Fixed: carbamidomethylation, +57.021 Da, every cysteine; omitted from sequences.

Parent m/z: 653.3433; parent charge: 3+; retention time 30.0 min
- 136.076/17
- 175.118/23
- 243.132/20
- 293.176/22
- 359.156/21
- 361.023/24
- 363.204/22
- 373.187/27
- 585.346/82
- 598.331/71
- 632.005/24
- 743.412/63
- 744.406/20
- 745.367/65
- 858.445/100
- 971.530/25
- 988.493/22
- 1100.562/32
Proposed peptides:
  RVDNLM[Oxidation]IELDGTPNKAR	99%
Chemical formula: C81H140N26O28S; Calculated mass: 1957.0051 Da; Precursor error: +1.5 ppm; Species: Caulobacter vibrioides; Neutral mass: 1957.008 Da; Residues the ladder does not order: R1-L5, G11-T12, P13-A16
Peak labels:
175.118	y1
585.346	y5
293.176	y5++
743.412	y7
971.530	y9
598.331	b5
745.367	b6
373.187	b6++
858.445	b7
1100.562	b9
363.204	y7-H2O++
632.005	parent-CH4SO+++
243.132	internal IE

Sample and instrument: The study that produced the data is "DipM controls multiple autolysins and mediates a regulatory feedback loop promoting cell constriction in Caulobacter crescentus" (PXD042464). Biological source: Caulobacter vibrioides. The sample: strain: NA1000 derivative; material: cells; extract: anti-FLAG co-immunoprecipitation after formaldehyde crosslinking. Peptides were produced with trypsin as the protease. Instrument: Q Exactive Plus, HCD.